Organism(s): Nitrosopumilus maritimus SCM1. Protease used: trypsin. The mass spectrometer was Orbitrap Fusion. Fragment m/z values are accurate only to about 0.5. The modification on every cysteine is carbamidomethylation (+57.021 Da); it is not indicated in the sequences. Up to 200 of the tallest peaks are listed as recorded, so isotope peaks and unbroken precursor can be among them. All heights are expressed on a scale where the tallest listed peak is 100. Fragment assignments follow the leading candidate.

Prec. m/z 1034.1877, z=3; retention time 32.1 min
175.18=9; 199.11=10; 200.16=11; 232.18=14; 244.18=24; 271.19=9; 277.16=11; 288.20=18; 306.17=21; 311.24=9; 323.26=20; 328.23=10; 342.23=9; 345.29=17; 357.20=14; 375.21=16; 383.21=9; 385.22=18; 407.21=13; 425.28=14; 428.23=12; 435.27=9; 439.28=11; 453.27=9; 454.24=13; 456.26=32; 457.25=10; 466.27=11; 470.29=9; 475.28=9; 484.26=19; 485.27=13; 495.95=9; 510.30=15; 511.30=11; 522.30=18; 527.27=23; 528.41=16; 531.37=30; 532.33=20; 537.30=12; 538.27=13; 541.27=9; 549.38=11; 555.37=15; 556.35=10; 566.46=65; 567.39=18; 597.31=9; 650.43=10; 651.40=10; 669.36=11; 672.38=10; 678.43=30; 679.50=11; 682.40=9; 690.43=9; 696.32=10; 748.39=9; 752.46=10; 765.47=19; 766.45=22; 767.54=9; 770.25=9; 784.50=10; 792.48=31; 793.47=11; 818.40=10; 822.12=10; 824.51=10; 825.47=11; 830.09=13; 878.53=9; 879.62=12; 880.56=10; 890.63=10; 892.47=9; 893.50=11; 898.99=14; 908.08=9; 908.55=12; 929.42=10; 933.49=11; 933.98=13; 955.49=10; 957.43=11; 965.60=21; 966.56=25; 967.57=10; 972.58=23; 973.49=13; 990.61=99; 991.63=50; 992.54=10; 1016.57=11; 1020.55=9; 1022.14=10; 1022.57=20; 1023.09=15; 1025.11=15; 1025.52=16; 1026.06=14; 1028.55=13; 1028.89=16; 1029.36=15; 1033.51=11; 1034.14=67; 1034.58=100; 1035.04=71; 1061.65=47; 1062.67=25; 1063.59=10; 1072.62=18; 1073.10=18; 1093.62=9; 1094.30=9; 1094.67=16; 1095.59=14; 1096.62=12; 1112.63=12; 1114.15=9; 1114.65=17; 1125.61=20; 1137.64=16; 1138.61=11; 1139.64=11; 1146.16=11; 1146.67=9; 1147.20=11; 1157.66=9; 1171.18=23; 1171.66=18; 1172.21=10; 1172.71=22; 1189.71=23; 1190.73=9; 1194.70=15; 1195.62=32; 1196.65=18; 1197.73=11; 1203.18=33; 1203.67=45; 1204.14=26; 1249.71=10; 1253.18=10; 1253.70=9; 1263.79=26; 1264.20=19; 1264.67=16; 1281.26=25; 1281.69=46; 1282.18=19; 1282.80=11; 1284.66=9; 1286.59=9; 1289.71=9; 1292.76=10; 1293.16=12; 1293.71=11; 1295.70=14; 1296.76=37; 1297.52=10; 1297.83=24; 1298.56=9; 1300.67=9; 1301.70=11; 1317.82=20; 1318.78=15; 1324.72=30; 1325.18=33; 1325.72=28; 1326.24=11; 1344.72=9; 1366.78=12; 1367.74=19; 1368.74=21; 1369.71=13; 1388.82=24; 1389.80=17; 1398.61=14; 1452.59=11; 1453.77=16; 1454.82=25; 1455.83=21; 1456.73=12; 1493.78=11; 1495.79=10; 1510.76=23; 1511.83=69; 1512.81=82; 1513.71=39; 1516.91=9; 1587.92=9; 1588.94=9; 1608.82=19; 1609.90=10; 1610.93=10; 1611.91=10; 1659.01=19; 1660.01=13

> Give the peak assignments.
244.18 y2 | 566.46 y5 | 792.48 y7 | 893.50 y8 | 990.61 y9 | 1061.65 y10 | 531.37 y10^2 | 1189.71 y11 | 1317.82 y12 | 1388.82 y13 | 1516.91 y14 | 1587.92 y15 | 1659.01 y16 | 830.09 y16^2 | 879.62 y17^2 | 908.08 y18^2 | 1022.14 y20^2 | 1072.62 y21^2 | 1203.18 y23^2 | 1281.26 y25^2 | 1324.72 y26^2 | 306.17 b3 | 453.27 b4 | 597.31 b6 | 696.32 b7 | 957.43 b9 | 1157.66 b11 | 1286.59 b12 | 892.47 b18^2 | 1020.55 b20^2 | 549.38 y5-NH3 | 1171.66 y11-H2O | 1172.71 y11-NH3 | 288.20 b3-H2O | 435.27 b4-H2O | 522.30 b5-H2O | 678.43 y6-NH3 or b7-H2O | 972.58 y19^2 or y9-H2O | 1146.16 y22^2 or b23-H2O^2 | 567.39 y5 13C | 793.47 y7 13C | 991.63 y9 13C | 1062.67 y10 13C | 1190.73 y11 13C | 1318.78 y12 13C | 1389.80 y13 13C | 1588.94 y15 13C | 1660.01 y16 13C

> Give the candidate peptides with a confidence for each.
* FGTFSGVNM(ox)TVEGVAAQAQQAPTPEPPKPK - near certain, 99%

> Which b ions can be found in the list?
b3, b4, b6, b7, b9, b11, b12, b18 and b20.

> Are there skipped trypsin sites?
None were missed.

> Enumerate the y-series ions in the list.
y2, y5, y7, y8, y9, y10, y11, y12, y13, y14, y15, y16, y17, y18, y20, y21, y23, y25 and y26.

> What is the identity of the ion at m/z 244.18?
The ion observed at m/z 244.18 is y2. It represents the last 2 residues (PK), charge 1+.